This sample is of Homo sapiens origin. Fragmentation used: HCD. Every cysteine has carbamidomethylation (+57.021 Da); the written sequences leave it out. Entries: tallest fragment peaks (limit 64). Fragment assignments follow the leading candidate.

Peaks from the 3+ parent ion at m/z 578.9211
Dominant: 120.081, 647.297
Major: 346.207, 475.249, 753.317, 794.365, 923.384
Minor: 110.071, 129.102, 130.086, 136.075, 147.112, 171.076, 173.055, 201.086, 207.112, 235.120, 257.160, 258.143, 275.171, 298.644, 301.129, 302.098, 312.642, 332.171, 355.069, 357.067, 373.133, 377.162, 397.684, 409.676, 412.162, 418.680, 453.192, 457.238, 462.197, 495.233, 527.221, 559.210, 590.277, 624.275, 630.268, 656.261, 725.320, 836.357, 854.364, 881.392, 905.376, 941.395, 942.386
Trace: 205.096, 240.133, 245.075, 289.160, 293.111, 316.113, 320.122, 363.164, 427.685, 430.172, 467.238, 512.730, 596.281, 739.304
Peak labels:
mz,ion
147.112,y1+ +K
275.171,y2+ +Q
346.207,y3+ +A
475.249,y4+ +E
590.277,y5+ +D
647.297,y6+ +G
794.365,y7+ +F
397.684,y7++
881.392,y8+ +S
332.171,b3+ +PPH
495.233,b4+ +Y
624.275,b5+ +E
312.642,b5++
753.317,b6+ +E
377.162,b6++
854.364,b7+ +T
427.685,b7++
941.395,b8+ +S
129.102,y1-H2O+
130.086,y1-NH3+
257.160,y2-H2O+
258.143,y2-NH3+
457.238,y4-H2O+
630.268,y6-NH3+
836.357,b7-H2O+
418.680,b7-H2O++
923.384,b8-H2O+
462.197,b8-H2O++
467.238,a4+
596.281,a5+
725.320,a6+
173.055,int. GD
201.086,int. EA
205.096,int. FG
235.120,int. PH
245.075,int. DE
293.111,int. YE
301.129,int. HY
302.098,int. GDE
316.113,int. DEA
320.122,int. FGD
373.133,int. GDEA
412.162,int. HYE-H2O
430.172,int. HYE
527.221,int. PHYE
559.210,int. HYEE
656.261,int. PHYEE
110.071,imm. H
120.081,imm. F
136.075,imm. Y
Proposed peptide: PPHYEETSFGDEAQK - 99%
PTMs: none | Chemical formula: C76H107N19O28 | Theoretical neutral mass: 1733.7533 Da | Share of listed intensity explained: 87% | Cleavages seen: 12 of 14 | Measured neutral mass: 1733.741 Da